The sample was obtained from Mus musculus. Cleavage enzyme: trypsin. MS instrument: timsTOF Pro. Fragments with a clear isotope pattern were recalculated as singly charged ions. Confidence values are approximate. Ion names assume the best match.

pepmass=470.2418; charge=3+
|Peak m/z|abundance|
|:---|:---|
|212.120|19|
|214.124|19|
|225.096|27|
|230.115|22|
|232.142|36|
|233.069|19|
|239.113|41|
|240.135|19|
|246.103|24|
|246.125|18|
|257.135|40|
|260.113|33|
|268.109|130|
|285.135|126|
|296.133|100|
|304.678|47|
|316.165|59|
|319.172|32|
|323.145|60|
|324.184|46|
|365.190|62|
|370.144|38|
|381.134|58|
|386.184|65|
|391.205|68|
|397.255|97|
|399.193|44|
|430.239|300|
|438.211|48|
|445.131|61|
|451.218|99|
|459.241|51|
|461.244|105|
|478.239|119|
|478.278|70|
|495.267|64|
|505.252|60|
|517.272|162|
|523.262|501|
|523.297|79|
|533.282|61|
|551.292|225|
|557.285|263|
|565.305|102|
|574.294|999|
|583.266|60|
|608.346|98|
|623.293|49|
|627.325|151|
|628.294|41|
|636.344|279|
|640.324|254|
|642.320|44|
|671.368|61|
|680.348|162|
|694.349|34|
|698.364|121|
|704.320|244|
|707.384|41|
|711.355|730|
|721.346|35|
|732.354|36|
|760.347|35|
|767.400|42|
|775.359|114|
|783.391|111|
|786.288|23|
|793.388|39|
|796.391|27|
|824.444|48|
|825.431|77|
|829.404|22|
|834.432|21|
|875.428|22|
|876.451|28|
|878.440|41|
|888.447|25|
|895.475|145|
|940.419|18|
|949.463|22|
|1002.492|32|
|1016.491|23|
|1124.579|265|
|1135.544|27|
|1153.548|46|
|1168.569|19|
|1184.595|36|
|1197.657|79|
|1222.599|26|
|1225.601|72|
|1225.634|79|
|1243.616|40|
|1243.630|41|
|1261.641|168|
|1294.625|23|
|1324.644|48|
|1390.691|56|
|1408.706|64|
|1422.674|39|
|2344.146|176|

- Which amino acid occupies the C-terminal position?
  Arginine, R.

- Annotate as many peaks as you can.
  y6 = 574.294, y7 = 711.355, y4 = 430.239, y11 = 1124.579, y12 = 1261.641, y5 = 517.272, b6-H2O = 680.348, b5 = 627.325, y9 = 895.475, b2 = 285.135, b6 = 698.364, b3 = 386.184, precursor = 1408.706, y3-NH3 = 316.165, b8-NH3++ = 438.211, y12-H2O = 1243.630, y9-NH3 = 878.440, y2 = 232.142

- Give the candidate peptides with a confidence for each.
  FHTQLAHGSPTGR [99%]